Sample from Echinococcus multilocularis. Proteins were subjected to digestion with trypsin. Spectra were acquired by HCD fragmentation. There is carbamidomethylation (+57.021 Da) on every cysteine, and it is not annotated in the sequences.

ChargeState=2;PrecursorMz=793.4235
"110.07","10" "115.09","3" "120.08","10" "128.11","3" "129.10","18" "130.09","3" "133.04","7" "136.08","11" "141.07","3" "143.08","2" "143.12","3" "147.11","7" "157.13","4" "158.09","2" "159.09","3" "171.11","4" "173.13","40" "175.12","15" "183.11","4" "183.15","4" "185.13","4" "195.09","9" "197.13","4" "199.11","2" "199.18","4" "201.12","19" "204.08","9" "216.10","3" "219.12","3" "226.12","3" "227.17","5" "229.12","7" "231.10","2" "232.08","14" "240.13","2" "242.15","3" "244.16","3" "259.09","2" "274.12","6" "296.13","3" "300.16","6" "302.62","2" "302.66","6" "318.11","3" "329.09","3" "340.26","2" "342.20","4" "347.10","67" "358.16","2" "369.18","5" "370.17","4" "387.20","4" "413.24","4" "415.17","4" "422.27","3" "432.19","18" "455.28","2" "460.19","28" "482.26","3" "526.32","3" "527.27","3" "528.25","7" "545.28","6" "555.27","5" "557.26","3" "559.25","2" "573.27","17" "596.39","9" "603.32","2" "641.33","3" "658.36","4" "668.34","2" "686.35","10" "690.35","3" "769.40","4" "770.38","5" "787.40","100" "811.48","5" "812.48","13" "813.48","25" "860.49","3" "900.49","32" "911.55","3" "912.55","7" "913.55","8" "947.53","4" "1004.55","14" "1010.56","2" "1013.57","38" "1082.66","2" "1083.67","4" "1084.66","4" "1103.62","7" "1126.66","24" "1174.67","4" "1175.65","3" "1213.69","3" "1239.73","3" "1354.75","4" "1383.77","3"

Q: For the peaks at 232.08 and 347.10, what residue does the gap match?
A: They sit 115.02 apart, and that matches aspartate (D) (residue mass 115.03).

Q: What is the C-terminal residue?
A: The residue is arginine (R).

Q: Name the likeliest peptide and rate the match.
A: CADIILLPSGQSVGR
Confidence in the match: almost certain
Could also be: n/a

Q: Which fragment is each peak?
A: 787.40 = y8, 347.10 = b3, 1013.57 = y10, 900.49 = y9, 460.19 = b4, 1126.66 = y11, 432.19 = a4, 573.27 = b5, 175.12 = y1, 232.08 = b2, 686.35 = b6, 204.08 = a2, 133.04 = a1, 229.12 = internal DI, 545.28 = a5, 300.16 = internal ADI, 770.38 = y8-NH3, 227.17 = internal II, 342.20 = internal DII, 199.18 = internal II-CO, 769.40 = y8-H2O, 370.17 = internal PSGQ, 658.36 = a6, 413.24 = internal ADII, 690.35 = y7, 329.09 = b3-H2O, 216.10 = internal QS, 455.28 = internal DIIL, 340.26 = internal IIL, 603.32 = y6, 668.34 = b6-H2O, 158.09 = y1-NH3
Another precursor seems to contribute: TVADMVTEEDLAVGSTYPPVKR/3 at m/z 793.40, with 201.12 = b2, 596.39 = y5, 947.53 = y8, 1004.55 = y9, 1103.62 = y10